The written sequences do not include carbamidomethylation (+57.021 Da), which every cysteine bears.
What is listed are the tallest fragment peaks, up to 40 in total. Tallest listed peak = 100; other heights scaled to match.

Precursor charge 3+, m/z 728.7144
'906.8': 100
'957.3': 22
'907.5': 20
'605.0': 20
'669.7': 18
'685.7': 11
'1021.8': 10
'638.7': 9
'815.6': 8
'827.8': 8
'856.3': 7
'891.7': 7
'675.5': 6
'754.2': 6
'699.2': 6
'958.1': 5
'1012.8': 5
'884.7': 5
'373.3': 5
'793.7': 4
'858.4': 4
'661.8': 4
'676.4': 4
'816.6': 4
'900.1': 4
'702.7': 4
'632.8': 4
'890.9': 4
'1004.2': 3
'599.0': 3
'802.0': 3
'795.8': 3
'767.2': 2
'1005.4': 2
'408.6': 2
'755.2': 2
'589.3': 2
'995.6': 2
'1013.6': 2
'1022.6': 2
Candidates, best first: {"AAETPENTEQVAKPVSFLPR": "fairly high"}
Formula: C96H154N26O32
Precursor error: -0.4 ppm
Backbone bonds with an ion: 4 of 19
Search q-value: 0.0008
Protein match: UTP20 small subunit processome component (UTP20, A0A8V0YC22)
Species: Gallus gallus
Fragment annotation: y16^2+ 906.8, y17^2+ or b18^2+ 957.3, y16^3+ 605.0, b13^2+ or y12^2+ 685.7, y18^2+ 1021.8, y17^3+ 638.7, y7 815.6, b4 373.3, y7 isotope 816.6

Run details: The sample derives from Gallus gallus. The study uses SILAC-based quantitative proteomics to characterise the protein composition of the mitotic chromosome scaffold in chicken cells. Heavy-labelled (Arg10/Lys8) and light samples are mixed and measured together, so each run holds several conditions. Proteins were digested with trypsin. Recorded on LTQ Orbitrap Velos. Expect fragment mass errors of up to 0.5 m/z.